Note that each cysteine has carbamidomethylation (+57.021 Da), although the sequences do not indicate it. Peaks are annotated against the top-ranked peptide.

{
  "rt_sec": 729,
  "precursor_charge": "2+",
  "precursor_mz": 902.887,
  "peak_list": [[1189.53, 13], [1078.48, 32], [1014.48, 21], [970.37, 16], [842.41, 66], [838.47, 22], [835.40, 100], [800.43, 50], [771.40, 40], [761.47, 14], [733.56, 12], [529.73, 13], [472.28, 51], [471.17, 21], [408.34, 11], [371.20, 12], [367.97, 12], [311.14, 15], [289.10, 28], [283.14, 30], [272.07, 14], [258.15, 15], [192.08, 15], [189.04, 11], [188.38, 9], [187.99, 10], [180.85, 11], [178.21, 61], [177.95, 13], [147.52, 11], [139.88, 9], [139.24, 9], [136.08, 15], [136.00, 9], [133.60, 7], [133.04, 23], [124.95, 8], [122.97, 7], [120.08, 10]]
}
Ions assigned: y7 835.40 | y9 +NE 1078.48 | b2 +FY 311.14 | b3 +C 471.17 | b7 970.37 | y2-NH3 258.15 | y7-CH4SO 771.40 | y10-NH3 1189.53 | a2 283.14 | immonium F 120.08 | immonium C(cam) 133.04 | immonium Y 136.08
Best hit: FYCQQNEPNM(ox)TTQK
Estimated probability: 90%
Could also be: none close
Modified residues: oxidation on M10; Formula: C75H113N21O27S2; Calculated mass: 1803.7556 Da; Matched intensity: 39%; Backbone bonds with an ion: 4 of 13; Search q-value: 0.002; Protein match: Zinc finger MYM-type protein 2 (ZMYM2, Q9UBW7); Protein positions: 799-812; Species: Homo sapiens; Neutral mass: 1803.759 Da; Order taken from the database: F1-Y2, N6-E7, P8-K14

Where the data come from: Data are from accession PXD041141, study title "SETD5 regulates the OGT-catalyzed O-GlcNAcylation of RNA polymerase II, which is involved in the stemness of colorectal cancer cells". Source organism: Homo sapiens. The study asks how SETD5 drives stemness of colorectal cancer cells and whether it mediates OGT-catalyzed O-GlcNAcylation of RNA polymerase II. For mass spectrometry, Flag-tagged SETD5 was expressed in HEK293T cells together with OGT under OGA inhibitor (Thiamet-G) treatment, immunoprecipitated, and gel-digested to map its O-GlcNAcylation sites. Sample conditions: material: cells; genotype: overexpression of Flag-tagged SETD5 and OGT; treatment: Thiamet-G (OGA inhibitor); extract: anti-FLAG immunoprecipitation, SETD5 gel band in-gel tryptic digest. The sample was digested using trypsin. Acquired on Orbitrap Fusion Lumos with HCD.